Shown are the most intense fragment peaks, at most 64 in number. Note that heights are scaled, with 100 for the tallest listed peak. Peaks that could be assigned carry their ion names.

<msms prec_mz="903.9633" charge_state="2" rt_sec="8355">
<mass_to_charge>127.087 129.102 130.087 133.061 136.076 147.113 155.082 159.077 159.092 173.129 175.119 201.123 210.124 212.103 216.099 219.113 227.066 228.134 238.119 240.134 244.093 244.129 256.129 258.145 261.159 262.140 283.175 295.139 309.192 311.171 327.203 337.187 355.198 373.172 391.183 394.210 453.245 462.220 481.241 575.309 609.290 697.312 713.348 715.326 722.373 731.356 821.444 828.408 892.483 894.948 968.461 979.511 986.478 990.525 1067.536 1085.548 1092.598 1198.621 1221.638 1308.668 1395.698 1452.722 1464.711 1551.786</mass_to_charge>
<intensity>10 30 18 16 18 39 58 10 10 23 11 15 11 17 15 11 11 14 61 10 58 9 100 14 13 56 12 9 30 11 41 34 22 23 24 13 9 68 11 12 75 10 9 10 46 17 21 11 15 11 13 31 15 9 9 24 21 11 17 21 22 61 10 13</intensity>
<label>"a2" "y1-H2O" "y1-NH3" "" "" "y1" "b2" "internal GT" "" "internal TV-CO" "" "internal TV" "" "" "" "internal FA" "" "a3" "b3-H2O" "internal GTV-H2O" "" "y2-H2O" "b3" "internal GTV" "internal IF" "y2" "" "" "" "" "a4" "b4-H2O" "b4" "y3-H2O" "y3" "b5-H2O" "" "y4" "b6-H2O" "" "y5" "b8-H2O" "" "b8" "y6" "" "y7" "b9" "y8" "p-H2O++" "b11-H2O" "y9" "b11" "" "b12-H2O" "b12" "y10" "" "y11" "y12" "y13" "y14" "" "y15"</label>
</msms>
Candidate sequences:
  PGTVGSSELSAVIFAEDK (firm, 99%)
Elemental formula: C79H127N19O29 | Theoretical neutral mass: 1805.9047 Da | Precursor mass error: +4.1 ppm | Share of listed intensity explained: 79% | Cleavages seen: 16 of 17 | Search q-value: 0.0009 | Organism: Caenorhabditis elegans | Order taken from the database: P1-G2

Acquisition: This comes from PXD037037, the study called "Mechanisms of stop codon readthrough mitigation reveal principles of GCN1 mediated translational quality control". Organisms in this study: Caenorhabditis elegans and Homo sapiens. The proteins were cleaved with trypsin. MS instrument: Q Exactive HF | fragmentation: HCD.